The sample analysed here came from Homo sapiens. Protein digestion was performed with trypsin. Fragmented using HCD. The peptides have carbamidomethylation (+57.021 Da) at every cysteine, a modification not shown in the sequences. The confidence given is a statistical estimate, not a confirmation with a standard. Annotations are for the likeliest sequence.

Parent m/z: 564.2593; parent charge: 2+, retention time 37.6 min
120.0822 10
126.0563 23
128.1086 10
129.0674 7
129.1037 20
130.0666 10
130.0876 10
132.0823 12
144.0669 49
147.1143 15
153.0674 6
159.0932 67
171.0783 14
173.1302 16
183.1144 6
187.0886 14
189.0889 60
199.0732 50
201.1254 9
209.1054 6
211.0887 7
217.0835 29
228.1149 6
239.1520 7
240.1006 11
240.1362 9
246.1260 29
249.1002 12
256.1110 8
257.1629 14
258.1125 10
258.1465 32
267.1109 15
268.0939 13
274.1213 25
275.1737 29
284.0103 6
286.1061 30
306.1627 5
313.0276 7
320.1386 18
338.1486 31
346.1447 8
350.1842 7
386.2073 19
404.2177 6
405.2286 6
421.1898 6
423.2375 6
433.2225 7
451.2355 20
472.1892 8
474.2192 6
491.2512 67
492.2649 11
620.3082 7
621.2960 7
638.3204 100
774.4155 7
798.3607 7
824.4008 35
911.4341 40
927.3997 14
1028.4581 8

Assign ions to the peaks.
147.1143 y1; 275.1737 y2; 404.2177 y3; 491.2512 y4; 246.1260 y4 2+; 638.3204 y5; 824.4008 y6; 911.4341 y7; 217.0835 b2; 129.1037 y1-H2O; 130.0876 y1-NH3; 257.1629 y2-H2O; 258.1465 y2-NH3; 386.2073 y3-H2O; 474.2192 y4-NH3; 620.3082 y5-H2O; 621.2960 y5-NH3; 199.0732 b2-H2O; 286.1061 b3-H2O; 472.1892 b4-H2O; 189.0889 a2; 240.1006 internal EQ-H2O; 256.1110 internal SW-H2O; 258.1125 internal EQ; 274.1213 internal SW; 421.1898 internal SWF; 120.0822 F immonium; 159.0932 W immonium

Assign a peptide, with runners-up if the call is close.
  DTSWFSEQK	99%

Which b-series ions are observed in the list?
b2.

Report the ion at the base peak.
The signal at m/z 638.3204 corresponds to y5, namely the last 5 residues (FSEQK), charge 1+.

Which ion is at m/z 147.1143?
Peak at m/z 147.1143, assigned y1: the last residue (K), charge 1+.

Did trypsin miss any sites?
Zero.